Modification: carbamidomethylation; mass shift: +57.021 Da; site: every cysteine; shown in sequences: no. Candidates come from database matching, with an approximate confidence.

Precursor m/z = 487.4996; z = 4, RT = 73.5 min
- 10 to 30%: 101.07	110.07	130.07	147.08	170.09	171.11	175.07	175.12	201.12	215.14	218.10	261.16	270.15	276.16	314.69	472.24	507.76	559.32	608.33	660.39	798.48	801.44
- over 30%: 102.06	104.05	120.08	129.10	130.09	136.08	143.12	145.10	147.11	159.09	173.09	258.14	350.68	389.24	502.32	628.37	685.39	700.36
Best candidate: KVEN[Deamidated]EDMNKDQILLEK
Posterior probability: 75%
Other candidates: KVENEDMN[Deamidated]KDQILLEK (confidence 10%)
Too few site-determining ions to place the modification firmly.
From protein: Septin-2 (SEPTIN2, Q15019); Position in protein: 310-325; Organism: Homo sapiens; Precursor neutral mass: 1945.969 Da
Labelled peaks for the leading candidate: {"129.10": "y1-H2O", "147.11": "y1", "130.09": "y1-NH3", "389.24": "y3", "502.32": "y4", "104.05": "immonium M", "102.06": "immonium E", "258.14": "y2-H2O", "276.16": "y2", "472.24": "b4", "101.07": "immonium Q"}

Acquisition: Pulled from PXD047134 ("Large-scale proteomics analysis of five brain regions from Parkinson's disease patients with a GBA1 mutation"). The sample originates from Homo sapiens. Recorded for this sample: material: brain tissue; clinical group: idiopathic Parkinson's disease. Enzyme: trypsin. Acquisition: HCD on Q Exactive HF.